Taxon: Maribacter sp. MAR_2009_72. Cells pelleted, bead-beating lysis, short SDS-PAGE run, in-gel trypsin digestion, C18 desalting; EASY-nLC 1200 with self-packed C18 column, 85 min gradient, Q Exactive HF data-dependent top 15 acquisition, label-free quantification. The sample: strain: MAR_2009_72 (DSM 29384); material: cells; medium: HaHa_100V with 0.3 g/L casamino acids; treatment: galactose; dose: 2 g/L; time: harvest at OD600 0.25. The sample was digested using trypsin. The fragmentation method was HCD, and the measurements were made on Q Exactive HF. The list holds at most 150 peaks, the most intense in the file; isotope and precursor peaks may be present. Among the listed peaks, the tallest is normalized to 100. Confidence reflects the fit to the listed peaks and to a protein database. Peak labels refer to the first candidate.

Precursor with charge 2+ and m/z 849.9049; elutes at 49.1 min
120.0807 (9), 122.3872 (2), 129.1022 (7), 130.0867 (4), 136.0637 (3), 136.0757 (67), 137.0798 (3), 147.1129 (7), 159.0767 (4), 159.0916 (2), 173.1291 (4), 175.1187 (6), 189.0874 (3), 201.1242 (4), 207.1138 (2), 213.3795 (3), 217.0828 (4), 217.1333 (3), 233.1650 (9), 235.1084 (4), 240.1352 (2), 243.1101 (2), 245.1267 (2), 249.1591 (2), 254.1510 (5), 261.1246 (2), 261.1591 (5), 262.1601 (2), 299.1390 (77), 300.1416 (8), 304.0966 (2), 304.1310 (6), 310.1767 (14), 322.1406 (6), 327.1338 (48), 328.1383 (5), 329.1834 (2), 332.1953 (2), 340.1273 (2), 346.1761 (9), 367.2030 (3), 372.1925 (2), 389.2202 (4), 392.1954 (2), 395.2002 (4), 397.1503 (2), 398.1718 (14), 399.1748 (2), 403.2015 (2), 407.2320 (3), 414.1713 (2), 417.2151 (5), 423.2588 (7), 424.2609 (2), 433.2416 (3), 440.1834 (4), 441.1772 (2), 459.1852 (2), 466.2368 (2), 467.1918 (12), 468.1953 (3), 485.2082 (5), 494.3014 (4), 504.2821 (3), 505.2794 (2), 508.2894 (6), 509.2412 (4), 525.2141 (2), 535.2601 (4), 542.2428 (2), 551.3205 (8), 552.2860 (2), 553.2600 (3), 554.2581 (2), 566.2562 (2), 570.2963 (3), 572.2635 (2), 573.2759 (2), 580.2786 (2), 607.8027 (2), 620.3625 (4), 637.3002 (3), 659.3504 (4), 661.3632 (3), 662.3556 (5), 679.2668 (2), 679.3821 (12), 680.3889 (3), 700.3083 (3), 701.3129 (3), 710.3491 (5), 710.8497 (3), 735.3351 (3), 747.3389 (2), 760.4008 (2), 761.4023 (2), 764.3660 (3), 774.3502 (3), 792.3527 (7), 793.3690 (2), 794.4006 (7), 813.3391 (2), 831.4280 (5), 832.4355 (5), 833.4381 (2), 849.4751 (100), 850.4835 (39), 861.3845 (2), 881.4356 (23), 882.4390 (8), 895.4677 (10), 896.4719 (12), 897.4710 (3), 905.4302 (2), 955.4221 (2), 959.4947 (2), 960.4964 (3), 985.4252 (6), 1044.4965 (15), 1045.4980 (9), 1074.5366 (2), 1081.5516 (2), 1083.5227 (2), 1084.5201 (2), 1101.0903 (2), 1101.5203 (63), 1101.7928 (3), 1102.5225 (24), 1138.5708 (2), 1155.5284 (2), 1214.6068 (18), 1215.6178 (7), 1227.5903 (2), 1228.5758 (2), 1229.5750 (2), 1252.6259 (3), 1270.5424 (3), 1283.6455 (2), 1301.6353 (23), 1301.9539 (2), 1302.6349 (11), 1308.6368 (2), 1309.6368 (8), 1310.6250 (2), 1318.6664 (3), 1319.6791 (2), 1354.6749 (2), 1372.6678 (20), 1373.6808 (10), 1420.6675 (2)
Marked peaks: 129.1022 [y1-H2O], 130.0867 [y1-NH3], 136.0757 [imm. Y], 137.0798 [imm. Y isotope], 147.1129 [y1], 159.0767 [AS internal], 173.1291 [SL-CO internal], 201.1242 [SL internal], 207.1138 [YA-CO internal], 235.1084 [YA internal], 299.1390 [a2], 300.1416 [a2 isotope], 304.1310 [YAS-H2O internal], 310.1767 [y2], 322.1406 [YAS internal], 327.1338 [b2], 328.1383 [b2 isotope], 329.1834 [ASLG internal], 398.1718 [b3], 399.1748 [b3 isotope], 423.2588 [y3], 424.2609 [y3 isotope], 467.1918 [b4-H2O], 468.1953 [b4-H2O isotope], 485.2082 [b4], 494.3014 [y4], 551.3205 [y5], 580.2786 [b5-H2O], 607.8027 [y11²⁺], 637.3002 [b6-H2O], 662.3556 [y6-NH3], 679.3821 [y6], 680.3889 [y6 isotope], 794.4006 [y7], 881.4356 [y8], 882.4390 [y8 isotope], 1044.4965 [y9], 1045.4980 [y9 isotope], 1083.5227 [y10-H2O], 1084.5201 [y10-H2O isotope], 1101.5203 [y10], 1102.5225 [y10 isotope], 1214.6068 [y11], 1215.6178 [y11 isotope], 1283.6455 [y12-H2O], 1301.6353 [y12], 1302.6349 [y12 isotope], 1354.6749 [y13-H2O], 1372.6678 [y13], 1373.6808 [y13 isotope]
Peptide call: YYASLGYSDQGAIYK, probability 0.99
Chemical formula: C79H111N17O25; Theoretical neutral mass: 1697.7937 Da; Precursor mass error: +0.9 ppm; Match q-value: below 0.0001; Residues the ladder does not order: none